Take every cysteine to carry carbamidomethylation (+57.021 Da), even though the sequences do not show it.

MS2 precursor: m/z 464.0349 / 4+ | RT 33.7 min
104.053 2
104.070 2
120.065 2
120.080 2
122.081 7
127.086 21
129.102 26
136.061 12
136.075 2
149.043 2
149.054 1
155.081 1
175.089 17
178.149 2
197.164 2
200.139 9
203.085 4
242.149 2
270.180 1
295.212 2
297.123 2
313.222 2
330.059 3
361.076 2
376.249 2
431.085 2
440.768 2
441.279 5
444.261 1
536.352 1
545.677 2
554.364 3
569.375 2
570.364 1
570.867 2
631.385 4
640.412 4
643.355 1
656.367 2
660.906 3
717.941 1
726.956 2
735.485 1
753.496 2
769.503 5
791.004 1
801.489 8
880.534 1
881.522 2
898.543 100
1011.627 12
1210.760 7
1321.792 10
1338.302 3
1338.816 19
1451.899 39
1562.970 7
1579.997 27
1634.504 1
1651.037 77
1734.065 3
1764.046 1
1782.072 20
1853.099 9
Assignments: 104.053 [Imm-M] | 127.086 [int PG-CO] | 155.081 [int PG] | 175.089 [a(2)] | 200.139 [int AK] | 203.085 [b(2)] | 242.149 [int IQ] | 313.222 [int AKI] | 440.768 [y(8)-H2O++] | 441.279 [int AKIQ] | 444.261 [int MAKI] | 545.677 [b(15)+++] | 570.364 [y(10)++] | 631.385 [y(5)] | 643.355 [b(6)] | 660.906 [y(12)-H2O++] | 717.941 [y(13)-NH3++] | 801.489 [y(7)] | 880.534 [y(8)-H2O] | 881.522 [y(8)-NH3] | 898.543 [y(8)] | 1011.627 [y(9)] | 1210.760 [y(11)] | 1321.792 [y(12)-NH3] | 1338.816 [y(12)] | 1451.899 [y(13)] | 1562.970 [y(14)-NH3] | 1579.997 [y(14)] | 1651.037 [y(15)] | 1764.046 [y(16)-H2O] | 1782.072 [y(16)] | 1853.099 [p]
Match: AMAKIQAKIPGLKRKAE [almost certain]
Modifications: none | Formula: C82H149N25O21S | Precursor mass error: +1.3 ppm | Matched intensity: 80% | Bond coverage: 12 of 16 | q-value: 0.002 | Protein match: Reticulon-4 (RTN4, Q9NQC3) | Order not fixed by the main ion series: G11-L12, K13-K15, A16-E17

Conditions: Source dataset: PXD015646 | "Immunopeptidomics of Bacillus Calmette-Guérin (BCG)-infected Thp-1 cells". Experimental condition: organism: Homo sapiens infected with Mycobacterium bovis BCG; strain: THP-1; material: macrophage-like cells (PMA-differentiated); treatment: infection with BCG-GFP; extract: HLA class I-bound peptides (W6/32 immunoprecipitation); fraction: pooled odd HPLC fractions. There was no protease digestion in this experiment. The mass spectrometer was Orbitrap Fusion Lumos.